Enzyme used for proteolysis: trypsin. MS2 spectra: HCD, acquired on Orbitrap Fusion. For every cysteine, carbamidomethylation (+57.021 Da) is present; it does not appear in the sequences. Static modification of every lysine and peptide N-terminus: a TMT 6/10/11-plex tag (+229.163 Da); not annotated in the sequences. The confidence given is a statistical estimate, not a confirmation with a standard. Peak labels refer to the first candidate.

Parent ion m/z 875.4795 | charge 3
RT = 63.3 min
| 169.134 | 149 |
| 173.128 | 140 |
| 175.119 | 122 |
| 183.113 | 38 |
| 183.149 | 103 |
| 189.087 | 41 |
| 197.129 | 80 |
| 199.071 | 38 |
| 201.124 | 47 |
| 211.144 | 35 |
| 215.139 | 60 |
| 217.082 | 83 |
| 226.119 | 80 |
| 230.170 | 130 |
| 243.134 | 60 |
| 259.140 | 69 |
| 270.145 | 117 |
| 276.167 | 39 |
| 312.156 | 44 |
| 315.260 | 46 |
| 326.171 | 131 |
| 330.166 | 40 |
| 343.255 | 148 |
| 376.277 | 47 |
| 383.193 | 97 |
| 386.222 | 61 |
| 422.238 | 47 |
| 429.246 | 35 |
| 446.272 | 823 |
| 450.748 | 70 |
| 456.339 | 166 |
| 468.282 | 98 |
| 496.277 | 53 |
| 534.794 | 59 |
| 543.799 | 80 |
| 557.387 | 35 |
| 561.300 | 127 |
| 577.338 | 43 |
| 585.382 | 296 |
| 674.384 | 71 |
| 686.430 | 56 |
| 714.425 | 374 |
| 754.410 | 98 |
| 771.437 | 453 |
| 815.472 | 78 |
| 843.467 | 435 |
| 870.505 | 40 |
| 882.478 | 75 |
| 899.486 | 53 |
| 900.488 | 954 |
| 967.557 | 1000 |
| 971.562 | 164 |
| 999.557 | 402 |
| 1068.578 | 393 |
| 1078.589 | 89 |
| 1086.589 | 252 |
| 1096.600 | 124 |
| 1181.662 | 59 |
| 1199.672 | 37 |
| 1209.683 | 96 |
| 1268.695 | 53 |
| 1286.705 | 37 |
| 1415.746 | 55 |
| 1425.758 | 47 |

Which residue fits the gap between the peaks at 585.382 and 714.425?
That is a gap of 129.043, so it matches glutamate (E) (residue mass 129.043).

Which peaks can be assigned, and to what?
y1 = 175.12, y2 = 276.17, y4 = 446.27, y5 = 561.30, y6 = 674.38, y7 = 771.44, y7(2+) = 386.22, y8 = 870.51, y9 = 967.56, y10 = 1096.60, y11 = 1209.68, y13 = 1425.76, b1 = 343.26, b2 = 456.34, b3 = 585.38, b4 = 714.43, b5 = 843.47, b6 = 900.49, b7 = 999.56, b8 = 1086.59, b9 = 1199.67, b10 = 1286.71, b11 = 1415.75, y2-NH3 = 259.14, y4-NH3 = 429.25, y7-NH3 = 754.41, y10-H2O = 1078.59, b6-H2O = 882.48, b8-H2O = 1068.58, b9-H2O = 1181.66, b10-H2O = 1268.70, a1 = 315.26, a3 = 557.39, a4 = 686.43, a5 = 815.47, a7 = 971.56, int. PV-CO = 169.13, int. SL-CO = 173.13, int. SL-H2O = 183.11, int. PL-CO = 183.15, int. SE-CO = 189.09, int. PV = 197.13, int. SE-H2O = 199.07, int. SL = 201.12, int. PL = 211.14, int. LT = 215.14, int. SE = 217.08, int. LE = 243.13, int. LSE-H2O = 312.16, int. EPV = 326.17, int. LSE = 330.17, int. PLDG = 383.19, int. PLDGL = 496.28, cleaved tag = 230.17

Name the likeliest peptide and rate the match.
  LLEEEGVSLSELEPVPLDGLTR, 99%

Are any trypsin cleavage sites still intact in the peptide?
Missed cleavages: none.

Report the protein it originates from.
Cytosolic iron-sulfur assembly component 3 (Ciao3, Q5BK18), residues 280 to 301.

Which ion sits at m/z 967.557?
The ion y9 gives the peak at m/z 967.557; it corresponds to the last 9 residues (PVPLDGLTR), charge 1+.

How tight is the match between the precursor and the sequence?
Error +0.3 ppm vs. calculated m/z 875.4792.